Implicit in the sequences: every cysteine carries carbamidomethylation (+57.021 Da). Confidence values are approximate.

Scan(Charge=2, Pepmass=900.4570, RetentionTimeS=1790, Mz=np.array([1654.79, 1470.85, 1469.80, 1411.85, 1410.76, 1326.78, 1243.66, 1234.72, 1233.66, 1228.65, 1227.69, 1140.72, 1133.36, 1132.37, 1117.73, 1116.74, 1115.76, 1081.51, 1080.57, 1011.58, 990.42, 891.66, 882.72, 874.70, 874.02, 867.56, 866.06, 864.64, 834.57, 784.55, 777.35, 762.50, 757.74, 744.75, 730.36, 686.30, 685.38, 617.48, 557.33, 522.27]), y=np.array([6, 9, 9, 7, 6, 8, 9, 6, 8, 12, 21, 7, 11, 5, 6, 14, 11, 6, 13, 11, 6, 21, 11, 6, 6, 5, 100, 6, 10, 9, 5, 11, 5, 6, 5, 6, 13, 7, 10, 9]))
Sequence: VATTTVSELNVYDM[Oxidation]LK
Confidence in the match: strong
Other possibilities: none
Mods: oxidation on M14 | Molecular formula: C78H130N18O28S | Calculated monoisotopic mass: 1798.9023 Da | Error: -1.6 ppm | Backbone bonds with an ion: 7 of 15 | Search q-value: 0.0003 | Source protein: Large ribosomal subunit protein uL4 (rplD, A0AAC9W202) | Species: Eubacterium limosum | Precursor neutral mass: 1798.899 Da | Order not shown by the fragments: V1-T5, L9-N10, D13-K16
Annotation:
522.27 y4
685.38 y5
686.30 y5 13C
784.55 y6
891.66 p-H2O(2+)
1011.58 y8
1115.76 b11
1140.72 y9
1227.69 y10
1228.65 y10 13C
1326.78 y11
1410.76 y12-NH3
1411.85 y12-NH3 13C

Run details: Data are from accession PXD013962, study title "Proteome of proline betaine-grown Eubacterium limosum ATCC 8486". Sampled organism(s): Eubacterium limosum. Proteolysis: trypsin. Mass spectrometer: Orbitrap Fusion. Fragment masses are of low resolution, good to about 0.5 m/z.